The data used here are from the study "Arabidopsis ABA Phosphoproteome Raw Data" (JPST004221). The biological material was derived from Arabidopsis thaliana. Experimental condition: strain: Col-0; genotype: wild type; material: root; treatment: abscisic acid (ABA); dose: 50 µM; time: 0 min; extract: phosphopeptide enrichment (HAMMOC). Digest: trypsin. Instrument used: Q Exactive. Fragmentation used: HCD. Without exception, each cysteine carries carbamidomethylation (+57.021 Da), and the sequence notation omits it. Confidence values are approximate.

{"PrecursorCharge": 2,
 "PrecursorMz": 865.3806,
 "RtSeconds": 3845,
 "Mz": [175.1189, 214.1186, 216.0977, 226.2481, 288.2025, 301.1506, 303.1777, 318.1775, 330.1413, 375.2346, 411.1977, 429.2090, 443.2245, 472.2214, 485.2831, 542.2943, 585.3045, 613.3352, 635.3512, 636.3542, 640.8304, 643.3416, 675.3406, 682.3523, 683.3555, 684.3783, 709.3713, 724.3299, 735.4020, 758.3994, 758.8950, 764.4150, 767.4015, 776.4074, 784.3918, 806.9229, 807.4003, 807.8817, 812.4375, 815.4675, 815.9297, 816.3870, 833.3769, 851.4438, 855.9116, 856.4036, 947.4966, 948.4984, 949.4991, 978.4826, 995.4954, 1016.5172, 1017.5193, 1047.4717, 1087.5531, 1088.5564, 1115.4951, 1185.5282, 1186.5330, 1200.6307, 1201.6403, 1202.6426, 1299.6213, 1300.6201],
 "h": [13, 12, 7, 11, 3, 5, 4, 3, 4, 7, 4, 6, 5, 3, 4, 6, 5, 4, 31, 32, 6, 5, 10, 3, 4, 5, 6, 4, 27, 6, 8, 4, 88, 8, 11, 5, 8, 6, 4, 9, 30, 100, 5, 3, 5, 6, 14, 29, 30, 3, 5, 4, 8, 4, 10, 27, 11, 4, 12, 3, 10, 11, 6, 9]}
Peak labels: y1 175.1189, y2 303.1777, b5-H3PO4 472.2214, y4-H3PO4 485.2831, b6-H3PO4 585.3045, y5-H3PO4 613.3352, y11-H3PO4++ 640.8304, y6-H3PO4 684.3783, y12-H3PO4++ 724.3299, y7-H3PO4 812.4375, parent-H3PO4++ 816.3870, parent-CH4SO++ 833.3769, y8-H3PO4 949.4991, y8 1047.4717
Potential peptides:
1. ALS(ph)M(ox)AIHQAQLS(ph)QR	0.99
Molecular formula: C65H114N22O27P2S | Precursor error: +2.7 ppm | Share of listed intensity explained: 26% | Cleavages seen: 3 of 13 | Neutral mass: 1728.747 Da | Order not fixed by the main ion series: A1-I6, H7-S12